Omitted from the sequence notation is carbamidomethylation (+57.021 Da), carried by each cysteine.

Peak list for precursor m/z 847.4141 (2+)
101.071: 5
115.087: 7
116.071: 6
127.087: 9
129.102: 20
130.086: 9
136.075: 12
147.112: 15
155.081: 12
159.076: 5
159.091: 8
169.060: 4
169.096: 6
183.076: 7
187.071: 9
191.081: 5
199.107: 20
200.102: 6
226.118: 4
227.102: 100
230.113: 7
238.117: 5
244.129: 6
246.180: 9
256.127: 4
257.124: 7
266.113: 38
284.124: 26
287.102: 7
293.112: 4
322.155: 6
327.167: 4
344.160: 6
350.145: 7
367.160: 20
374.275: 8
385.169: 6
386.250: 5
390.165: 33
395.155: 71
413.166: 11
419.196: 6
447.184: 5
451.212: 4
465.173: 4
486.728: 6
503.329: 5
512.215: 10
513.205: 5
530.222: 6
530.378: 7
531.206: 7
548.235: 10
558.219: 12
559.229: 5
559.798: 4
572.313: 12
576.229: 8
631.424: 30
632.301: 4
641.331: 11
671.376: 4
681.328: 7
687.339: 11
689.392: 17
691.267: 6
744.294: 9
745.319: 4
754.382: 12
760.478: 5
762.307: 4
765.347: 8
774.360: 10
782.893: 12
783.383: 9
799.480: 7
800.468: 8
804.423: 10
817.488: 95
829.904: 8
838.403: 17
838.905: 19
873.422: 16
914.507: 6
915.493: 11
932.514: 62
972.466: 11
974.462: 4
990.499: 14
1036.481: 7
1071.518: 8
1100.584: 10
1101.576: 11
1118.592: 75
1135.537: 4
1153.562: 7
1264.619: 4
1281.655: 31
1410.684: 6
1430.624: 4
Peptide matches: {"EGPEYWDGETRKVK": "99%"}
Calculated mass: 1692.8107 Da; Matched intensity: 73%; Precursor neutral mass: 1692.814 Da
What each peak is: 127.09 = GP-CO internal, 129.10 = y1-H2O, 130.09 = y1-NH3, 136.08 = imm(Y), 147.11 = y1, 155.08 = GP internal, 159.08 = a2, 159.09 = imm(W), 169.06 = b2-H2O, 187.07 = b2, 199.11 = PE-CO internal, 227.10 = PE internal, 246.18 = y2, 256.13 = a3, 266.11 = b3-H2O, 284.12 = b3, 293.11 = EY internal, 374.28 = y3, 385.17 = a4, 386.25 = TRK internal, 390.17 = PEY internal, 395.16 = b4-H2O, 413.17 = b4, 447.18 = GPEY internal, 465.17 = YWD internal, 530.38 = y4, 548.24 = a5, 558.22 = b5-H2O, 559.80 = y9^2, 576.23 = b5, 631.42 = y5, 641.33 = y10^2, 691.27 = PEYWD internal, 744.29 = b6-H2O, 754.38 = y12^2, 762.31 = b6, 765.35 = b13-H2O^2, 774.36 = b13^2, 782.89 = y13^2, 799.48 = y7-H2O, 800.47 = y7-NH3, 817.49 = y7, 838.40 = precursor-H2O^2, 838.91 = precursor-NH3^2, 914.51 = y8-H2O, 915.49 = y8-NH3, 932.51 = y8, 1100.58 = y9-H2O, 1101.58 = y9-NH3, 1118.59 = y9, 1264.62 = y10-NH3, 1281.66 = y10, 1430.62 = b12-H2O

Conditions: Material from Homo sapiens was analysed. Sample conditions: strain: EBV-transformed B-lymphoblastoid cell line; material: cells; medium: RPMI with 10% fetal calf serum; extract: HLA-DQ bound peptides, anti-DQ affinity purification and acid elution; method: nano-LC C18, Q Exactive data-dependent acquisition, positive mode. The fragments were produced by HCD.